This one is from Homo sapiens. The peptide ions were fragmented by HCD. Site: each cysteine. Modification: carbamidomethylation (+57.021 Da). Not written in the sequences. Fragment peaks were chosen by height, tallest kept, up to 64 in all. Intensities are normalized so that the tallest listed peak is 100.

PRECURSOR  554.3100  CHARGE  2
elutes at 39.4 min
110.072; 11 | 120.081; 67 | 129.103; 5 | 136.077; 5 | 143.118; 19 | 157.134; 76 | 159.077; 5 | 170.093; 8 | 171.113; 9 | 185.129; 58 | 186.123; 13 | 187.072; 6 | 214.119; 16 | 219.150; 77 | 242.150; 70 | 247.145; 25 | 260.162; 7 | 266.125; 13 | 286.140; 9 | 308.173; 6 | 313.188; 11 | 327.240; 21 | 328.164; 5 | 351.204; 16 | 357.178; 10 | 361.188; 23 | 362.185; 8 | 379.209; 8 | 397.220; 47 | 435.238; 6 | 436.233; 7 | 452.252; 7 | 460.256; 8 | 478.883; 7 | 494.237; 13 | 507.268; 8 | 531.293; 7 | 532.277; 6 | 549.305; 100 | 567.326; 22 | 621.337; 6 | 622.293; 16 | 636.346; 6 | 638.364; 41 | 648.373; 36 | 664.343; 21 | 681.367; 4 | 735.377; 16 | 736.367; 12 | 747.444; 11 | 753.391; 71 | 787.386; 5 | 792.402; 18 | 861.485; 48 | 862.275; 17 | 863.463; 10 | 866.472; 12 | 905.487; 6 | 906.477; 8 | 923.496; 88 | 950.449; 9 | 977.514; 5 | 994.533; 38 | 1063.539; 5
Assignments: y(2) +QL (260.162) | y(3) +H (397.220) | y(5) +GL (567.326) | y(6) +A (638.364) | y(7) +D (753.391) | y(8) +L (866.472) | y(9) +G (923.496) | y(10) +A (994.533) | b(2) +LA (185.129) | b(3) +G (242.150) | y(3)-H2O (379.209) | y(6)-NH3 (621.337) | y(7)-H2O (735.377) | y(7)-NH3 (736.367) | y(9)-H2O (905.487) | y(9)-NH3 (906.477) | y(10)-NH3 (977.514) | b(5)-H2O (452.252) | a(2) (157.134) | internal GL-CO (143.118) | internal DA-CO (159.077) | internal GL (171.113) | internal DA (187.072) | internal HQ (266.125) | internal GLD (286.140) | internal GLH (308.173) | internal AGLD (357.178) | internal GLHQ (436.233) | immonium H (110.072)
Call: LAGLDAGLHQL, very high, 99%
Formula: C49H82N14O15 | Error: -2.7 ppm | Share of listed intensity explained: 51% | Cleavages seen: 8 of 10 | Observed mass: 1106.605 Da | Residues the ladder does not order: G7-L8, Q10-L11